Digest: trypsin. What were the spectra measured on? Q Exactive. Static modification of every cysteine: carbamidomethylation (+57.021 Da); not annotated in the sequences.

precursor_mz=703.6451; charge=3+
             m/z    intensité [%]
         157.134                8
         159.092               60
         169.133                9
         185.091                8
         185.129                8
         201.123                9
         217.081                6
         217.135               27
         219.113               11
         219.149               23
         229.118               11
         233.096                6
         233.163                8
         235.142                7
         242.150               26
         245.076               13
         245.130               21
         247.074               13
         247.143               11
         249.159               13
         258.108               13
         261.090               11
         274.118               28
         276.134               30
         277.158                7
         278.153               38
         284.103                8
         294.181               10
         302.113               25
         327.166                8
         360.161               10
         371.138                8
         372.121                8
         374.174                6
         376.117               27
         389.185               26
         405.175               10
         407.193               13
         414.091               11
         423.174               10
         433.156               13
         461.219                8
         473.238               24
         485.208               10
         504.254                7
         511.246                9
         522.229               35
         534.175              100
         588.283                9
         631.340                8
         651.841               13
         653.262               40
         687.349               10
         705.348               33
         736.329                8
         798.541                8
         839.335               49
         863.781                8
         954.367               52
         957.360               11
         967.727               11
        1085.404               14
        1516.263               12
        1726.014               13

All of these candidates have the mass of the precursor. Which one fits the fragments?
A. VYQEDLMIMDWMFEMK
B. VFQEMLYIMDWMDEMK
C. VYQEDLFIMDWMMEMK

B, peptide VFQEMLYIMDWMDEMK. The b and y ion matches total 2 for A, 9 for B and 2 for C.

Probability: 0.99
Marked peaks: immonium W = 159.092, a2 = 219.149, b2 = 247.143, y2 = 278.153, int(IMD) = 360.161, int(EML) = 374.174, int(MDE) = 376.117, y3-H2O = 389.185, int(FQE) = 405.175, y3 = 407.193, int(MDW) = 433.156, b4 = 504.254, y4 = 522.229, y5 = 653.262, y6 = 839.335, y7 = 954.367, y8 = 1085.404